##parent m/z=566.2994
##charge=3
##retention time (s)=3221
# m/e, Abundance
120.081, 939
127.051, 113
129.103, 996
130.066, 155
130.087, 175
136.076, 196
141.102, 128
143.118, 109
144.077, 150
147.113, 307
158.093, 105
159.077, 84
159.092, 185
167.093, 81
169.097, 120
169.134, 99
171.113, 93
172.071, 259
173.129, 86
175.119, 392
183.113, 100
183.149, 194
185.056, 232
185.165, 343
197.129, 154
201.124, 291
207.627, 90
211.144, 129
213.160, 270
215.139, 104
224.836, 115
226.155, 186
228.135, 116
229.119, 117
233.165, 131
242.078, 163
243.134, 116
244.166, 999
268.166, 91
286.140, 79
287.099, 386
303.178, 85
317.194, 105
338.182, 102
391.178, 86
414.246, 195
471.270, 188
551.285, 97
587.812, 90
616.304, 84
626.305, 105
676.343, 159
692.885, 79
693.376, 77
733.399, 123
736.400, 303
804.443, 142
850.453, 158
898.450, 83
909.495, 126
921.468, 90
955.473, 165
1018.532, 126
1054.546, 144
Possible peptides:
  [+57.0215]-GGDLGVTGHIGWFVPK, 0.40
Peak assignments:
120.081 → immonium F
129.103 → y_1-H2O+
130.087 → y_1-NH3+
144.077 → a_2+
147.113 → y_1+
159.092 → immonium W
172.071 → b_2+
226.155 → y_2-H2O+
244.166 → y_2+
286.140 → GDL internal
287.099 → b_3+
391.178 → GWF internal
733.399 → y_6+

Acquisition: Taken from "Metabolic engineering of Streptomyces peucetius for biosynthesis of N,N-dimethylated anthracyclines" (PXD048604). The sample material stems from Streptomyces peucetius subsp. caesius. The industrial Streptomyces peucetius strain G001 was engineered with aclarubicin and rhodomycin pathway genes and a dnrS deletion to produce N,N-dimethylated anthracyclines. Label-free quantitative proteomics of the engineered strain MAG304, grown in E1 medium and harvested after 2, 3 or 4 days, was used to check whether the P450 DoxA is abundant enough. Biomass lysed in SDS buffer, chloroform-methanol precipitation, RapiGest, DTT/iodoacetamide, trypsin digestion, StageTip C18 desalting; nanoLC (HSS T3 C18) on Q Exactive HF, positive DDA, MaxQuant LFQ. Enzyme used for proteolysis: trypsin. Precursors were fragmented using HCD; instrument: Q Exactive HF.